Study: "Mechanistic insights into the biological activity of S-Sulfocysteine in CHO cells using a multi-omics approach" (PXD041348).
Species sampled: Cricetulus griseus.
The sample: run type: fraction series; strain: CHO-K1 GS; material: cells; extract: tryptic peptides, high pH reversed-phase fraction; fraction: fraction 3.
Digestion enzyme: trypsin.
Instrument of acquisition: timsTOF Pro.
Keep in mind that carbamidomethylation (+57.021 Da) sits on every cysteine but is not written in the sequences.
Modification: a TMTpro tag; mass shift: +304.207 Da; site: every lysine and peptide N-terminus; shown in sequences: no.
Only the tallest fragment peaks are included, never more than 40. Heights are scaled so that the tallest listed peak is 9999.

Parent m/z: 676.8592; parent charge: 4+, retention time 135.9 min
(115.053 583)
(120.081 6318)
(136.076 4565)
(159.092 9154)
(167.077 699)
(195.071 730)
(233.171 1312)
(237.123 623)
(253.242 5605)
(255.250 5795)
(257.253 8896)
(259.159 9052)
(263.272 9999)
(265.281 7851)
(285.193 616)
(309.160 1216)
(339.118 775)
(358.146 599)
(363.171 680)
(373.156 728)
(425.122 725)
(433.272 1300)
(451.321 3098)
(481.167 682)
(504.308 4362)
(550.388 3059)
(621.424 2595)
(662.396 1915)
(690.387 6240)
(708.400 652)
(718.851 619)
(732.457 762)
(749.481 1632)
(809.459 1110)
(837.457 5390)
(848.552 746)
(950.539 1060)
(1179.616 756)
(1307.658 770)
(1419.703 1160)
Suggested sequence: QAWFIDNQEQEYVQAVK (confident)
Explained intensity: 48% | Backbone bonds with an ion: 12 of 16 | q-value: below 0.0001 | Measured neutral mass: 2703.408 Da | Order not fixed by the main ion series: D6-N7, E9-Y12
Annotation: 120.081 F immonium | 136.076 Y immonium | 159.092 W immonium | 433.272 b1 | 451.321 y1 | 504.308 b2 | 550.388 y2 | 621.424 y3 | 662.396 a3 | 690.387 b3 | 732.457 y4-NH3 | 749.481 y4 | 809.459 a4 | 837.457 b4 | 848.552 y5 | 950.539 b5 | 1179.616 b7 | 1307.658 b8